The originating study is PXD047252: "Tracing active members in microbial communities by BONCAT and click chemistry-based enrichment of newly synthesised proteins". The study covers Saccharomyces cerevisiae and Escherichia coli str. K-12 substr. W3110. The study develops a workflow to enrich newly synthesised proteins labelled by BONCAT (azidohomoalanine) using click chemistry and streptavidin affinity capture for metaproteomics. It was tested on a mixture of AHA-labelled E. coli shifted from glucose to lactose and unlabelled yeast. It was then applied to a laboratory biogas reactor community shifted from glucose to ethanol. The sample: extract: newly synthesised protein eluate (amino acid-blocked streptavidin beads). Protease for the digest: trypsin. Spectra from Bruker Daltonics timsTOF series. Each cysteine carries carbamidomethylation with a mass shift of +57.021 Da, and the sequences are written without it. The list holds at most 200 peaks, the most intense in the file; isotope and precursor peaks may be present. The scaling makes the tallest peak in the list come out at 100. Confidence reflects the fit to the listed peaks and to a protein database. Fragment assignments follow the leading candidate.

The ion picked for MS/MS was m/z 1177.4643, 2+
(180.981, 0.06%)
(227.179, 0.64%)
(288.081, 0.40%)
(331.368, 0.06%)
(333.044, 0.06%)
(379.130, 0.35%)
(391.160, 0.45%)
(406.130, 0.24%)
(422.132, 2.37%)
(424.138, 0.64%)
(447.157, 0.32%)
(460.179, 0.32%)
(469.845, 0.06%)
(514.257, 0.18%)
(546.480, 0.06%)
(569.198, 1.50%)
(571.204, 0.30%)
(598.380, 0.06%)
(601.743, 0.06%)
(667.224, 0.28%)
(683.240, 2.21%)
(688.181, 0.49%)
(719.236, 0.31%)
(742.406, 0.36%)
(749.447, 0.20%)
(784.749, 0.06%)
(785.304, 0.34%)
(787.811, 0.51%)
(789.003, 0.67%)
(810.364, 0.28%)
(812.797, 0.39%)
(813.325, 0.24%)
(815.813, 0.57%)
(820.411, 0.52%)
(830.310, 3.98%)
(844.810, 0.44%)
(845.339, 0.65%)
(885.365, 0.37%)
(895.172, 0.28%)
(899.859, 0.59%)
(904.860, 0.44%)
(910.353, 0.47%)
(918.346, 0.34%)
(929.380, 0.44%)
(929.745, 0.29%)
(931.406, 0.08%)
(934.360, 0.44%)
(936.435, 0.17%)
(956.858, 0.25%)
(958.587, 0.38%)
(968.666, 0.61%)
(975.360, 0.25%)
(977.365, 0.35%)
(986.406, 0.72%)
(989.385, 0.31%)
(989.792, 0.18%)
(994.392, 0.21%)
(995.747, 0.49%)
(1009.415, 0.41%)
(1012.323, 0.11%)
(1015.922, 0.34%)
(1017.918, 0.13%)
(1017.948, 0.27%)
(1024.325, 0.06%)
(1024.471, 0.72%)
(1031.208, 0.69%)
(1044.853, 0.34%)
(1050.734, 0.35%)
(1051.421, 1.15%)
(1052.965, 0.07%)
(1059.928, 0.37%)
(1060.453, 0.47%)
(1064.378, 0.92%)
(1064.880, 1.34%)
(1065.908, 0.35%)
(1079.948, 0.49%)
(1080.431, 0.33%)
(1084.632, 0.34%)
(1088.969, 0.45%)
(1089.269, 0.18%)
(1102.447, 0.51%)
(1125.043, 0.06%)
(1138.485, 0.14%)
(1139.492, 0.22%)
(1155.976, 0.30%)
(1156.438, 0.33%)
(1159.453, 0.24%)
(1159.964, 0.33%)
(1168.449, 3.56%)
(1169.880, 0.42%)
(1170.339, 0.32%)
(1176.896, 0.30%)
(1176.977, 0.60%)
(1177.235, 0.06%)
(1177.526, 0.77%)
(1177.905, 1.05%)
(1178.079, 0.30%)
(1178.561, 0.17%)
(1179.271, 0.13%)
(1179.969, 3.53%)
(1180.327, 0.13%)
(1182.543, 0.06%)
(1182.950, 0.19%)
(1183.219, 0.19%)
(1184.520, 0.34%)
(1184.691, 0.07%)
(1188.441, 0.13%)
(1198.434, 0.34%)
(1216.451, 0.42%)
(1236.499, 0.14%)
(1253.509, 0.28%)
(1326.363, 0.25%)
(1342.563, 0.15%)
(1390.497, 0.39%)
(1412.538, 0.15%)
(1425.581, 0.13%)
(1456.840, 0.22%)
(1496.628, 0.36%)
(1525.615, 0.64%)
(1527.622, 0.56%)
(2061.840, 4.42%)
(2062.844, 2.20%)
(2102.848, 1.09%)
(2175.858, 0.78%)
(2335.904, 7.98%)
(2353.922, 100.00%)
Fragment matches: 422.132: y4, 569.198: y5, 683.240: y6, 830.310: y7, 929.380: y8, 986.406: y9, 1216.451: y11, 1064.378: y19^2, 1138.485: b10, 1253.509: b11, 2061.840: b18, 1059.928: b19^2, 1198.434: y11-18, 1051.421: b19-17^2, 1168.449: parent-18^2, 2353.922: parent, 1064.880: y19^2 M+1, 2062.844: b18 M+1
Possible identities:
* LIGDDEHGWDDDGVFNFEGGC (prob. 0.90)
Elemental formula: C101H136N26O38S
Bond coverage: 11 of 20
From protein: Phosphoenolpyruvate carboxykinase (ATP) (pckA, Q8X733)
Cleavage: one end was not made by the enzyme
Residues the ladder does not order: G3-D10, G20-C21